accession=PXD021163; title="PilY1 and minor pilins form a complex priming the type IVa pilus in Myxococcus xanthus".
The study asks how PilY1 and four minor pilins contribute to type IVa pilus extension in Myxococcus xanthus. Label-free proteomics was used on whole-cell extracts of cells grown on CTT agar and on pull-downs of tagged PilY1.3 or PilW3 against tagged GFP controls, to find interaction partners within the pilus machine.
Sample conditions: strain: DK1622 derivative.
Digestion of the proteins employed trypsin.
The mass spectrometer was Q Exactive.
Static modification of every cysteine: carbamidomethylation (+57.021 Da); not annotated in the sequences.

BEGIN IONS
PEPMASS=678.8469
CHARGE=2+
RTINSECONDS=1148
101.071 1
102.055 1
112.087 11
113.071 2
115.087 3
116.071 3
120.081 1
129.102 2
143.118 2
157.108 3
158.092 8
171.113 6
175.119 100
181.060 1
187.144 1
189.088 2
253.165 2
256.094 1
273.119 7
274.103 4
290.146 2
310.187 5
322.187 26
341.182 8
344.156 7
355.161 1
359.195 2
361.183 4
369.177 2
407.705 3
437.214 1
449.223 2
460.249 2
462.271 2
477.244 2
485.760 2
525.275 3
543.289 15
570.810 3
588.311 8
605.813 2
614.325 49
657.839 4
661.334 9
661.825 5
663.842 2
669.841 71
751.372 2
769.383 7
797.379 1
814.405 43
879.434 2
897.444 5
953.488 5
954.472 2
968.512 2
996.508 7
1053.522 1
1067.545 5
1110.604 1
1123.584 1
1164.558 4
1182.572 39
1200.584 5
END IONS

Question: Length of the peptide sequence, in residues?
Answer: Its length is 12 residues.

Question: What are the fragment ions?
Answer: 175.119 y1, 669.841 p-H2O 2+, 614.325 y11 2+, 814.405 y7, 1182.572 b11, 543.289 b5, 112.087 imm(R-NH3), 158.092 y1-NH3, 588.311 y5, 273.119 y2-NH3, 769.383 b7, 996.508 b9, 344.156 y3-NH3, 171.113 internal GL, 953.488 y8-NH3, 1067.545 b10, 897.444 b8, 1164.558 b11-H2O, 274.103 b3, 361.183 y3, 570.810 y10 2+, 407.705 y7 2+, 525.275 b5-H2O, 157.108 y1-H2O, 968.512 a9, 369.177 b4-H2O, 485.760 y8 2+, 460.249 y4, 477.244 y8-NH3 2+, 449.223 b8 2+, 751.372 b7-H2O, 290.146 y2, 879.434 b8-H2O, 143.118 internal GL-CO, 605.813 y11-NH3 2+, 189.088 a2, 797.379 y7-NH3, 102.055 a1, 355.161 internal PEQ, 1123.584 y10-NH3, 101.071 imm(Q), 256.094 b3-H2O

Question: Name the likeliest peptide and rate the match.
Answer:
1) ESGLRPEQVADR (99%)